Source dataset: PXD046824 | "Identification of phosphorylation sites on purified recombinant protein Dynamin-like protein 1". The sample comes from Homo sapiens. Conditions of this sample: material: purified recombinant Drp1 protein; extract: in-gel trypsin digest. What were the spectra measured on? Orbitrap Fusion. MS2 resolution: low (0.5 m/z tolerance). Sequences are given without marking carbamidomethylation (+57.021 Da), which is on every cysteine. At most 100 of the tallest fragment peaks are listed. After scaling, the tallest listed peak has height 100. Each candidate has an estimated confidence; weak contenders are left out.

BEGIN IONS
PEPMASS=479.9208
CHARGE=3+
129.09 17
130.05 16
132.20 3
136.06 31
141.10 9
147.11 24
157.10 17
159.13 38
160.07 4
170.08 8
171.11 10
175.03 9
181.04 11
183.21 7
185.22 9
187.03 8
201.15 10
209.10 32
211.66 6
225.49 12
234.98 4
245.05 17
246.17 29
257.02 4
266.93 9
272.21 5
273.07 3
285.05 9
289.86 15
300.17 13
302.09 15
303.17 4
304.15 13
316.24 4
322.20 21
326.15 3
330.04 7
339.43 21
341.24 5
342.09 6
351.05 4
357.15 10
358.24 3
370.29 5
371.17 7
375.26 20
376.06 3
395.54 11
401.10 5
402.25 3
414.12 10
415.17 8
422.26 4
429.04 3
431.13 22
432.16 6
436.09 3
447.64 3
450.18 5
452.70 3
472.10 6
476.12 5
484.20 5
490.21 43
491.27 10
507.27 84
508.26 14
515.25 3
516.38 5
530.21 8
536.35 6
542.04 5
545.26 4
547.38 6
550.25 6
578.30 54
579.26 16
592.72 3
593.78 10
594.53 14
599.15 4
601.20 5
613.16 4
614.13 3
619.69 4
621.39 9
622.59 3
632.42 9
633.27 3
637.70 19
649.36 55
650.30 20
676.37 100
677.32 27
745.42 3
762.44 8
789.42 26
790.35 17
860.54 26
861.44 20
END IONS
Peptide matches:
  (ac)-LALAS(ph)ALPTVGFR | tentative
Neutral mass: 1436.741 Da
Peak assignments: 676.37 is y6, 649.36 is b6, 578.30 is b5, 209.10 is b2-18, 677.32 is y6+i, 860.54 is y8, 789.42 is y7, 322.20 is y2, 650.30 is b6+i, 157.10 is y1-18, 304.15 is y2-18, 395.54 is y7^2, 175.03 is y1, 632.42 is b12^2, 530.21 is b10^2, 762.44 is b7